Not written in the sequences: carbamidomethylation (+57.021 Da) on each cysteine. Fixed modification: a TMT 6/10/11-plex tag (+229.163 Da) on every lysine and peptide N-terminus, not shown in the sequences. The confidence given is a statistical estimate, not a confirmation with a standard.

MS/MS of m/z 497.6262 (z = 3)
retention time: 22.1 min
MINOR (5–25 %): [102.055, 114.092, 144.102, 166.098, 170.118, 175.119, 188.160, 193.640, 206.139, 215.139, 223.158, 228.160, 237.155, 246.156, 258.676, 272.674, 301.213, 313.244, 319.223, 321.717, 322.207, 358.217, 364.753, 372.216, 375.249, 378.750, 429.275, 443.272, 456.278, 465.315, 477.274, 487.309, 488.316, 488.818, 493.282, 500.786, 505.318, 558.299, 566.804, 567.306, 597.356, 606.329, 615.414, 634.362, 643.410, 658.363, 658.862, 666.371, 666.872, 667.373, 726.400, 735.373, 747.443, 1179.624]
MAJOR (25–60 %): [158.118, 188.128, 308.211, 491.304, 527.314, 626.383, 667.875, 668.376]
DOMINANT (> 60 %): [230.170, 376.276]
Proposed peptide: RSAVLEDDK
ID confidence: very high, 99%
Formula: C58[13C]8H113N15[15N]2O21; Theoretical neutral mass: 1489.8506 Da; Intensity explained: 41%; Bonds covered: 8 of 8; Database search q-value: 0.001; Protein match: Long-chain-fatty-acid--CoA ligase 1 (Acsl1, P41216); Taxon: Mus musculus; Observed mass: 1489.857 Da
Fragment ions:
whole tag	230.170
y1	376.276
y2	491.304
b3-NH3	527.314
b4-NH3	626.383
b7(2+)	500.786
y3	606.329
b6(2+)	443.272
imm(E)	102.055
b4	643.410
y2(2+)	246.156
a4	615.414
b8(2+)	558.299
b4(2+)	322.207
b5(2+)	378.750
y4	735.373
b3(2+)	272.674
b1(2+)	193.640
b2-NH3	456.278
b2(2+)	237.155

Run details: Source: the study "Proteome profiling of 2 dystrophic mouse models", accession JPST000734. The sample was taken from Mus musculus. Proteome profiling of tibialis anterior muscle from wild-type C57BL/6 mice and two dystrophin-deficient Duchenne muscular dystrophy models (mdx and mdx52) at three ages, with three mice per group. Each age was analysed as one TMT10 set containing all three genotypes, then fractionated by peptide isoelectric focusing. Experimental condition: strain: C57BL/6 background; material: tibialis anterior muscle; health: mixed: healthy and Duchenne muscular dystrophy models; time: 16 weeks of age; multiplexed genotypes: wild type, mdx, mdx52 (3 mice each); fraction: IEF fraction 66. Proteins were cut into peptides with trypsin. The instrument was Q Exactive, and the fragmentation method was HCD.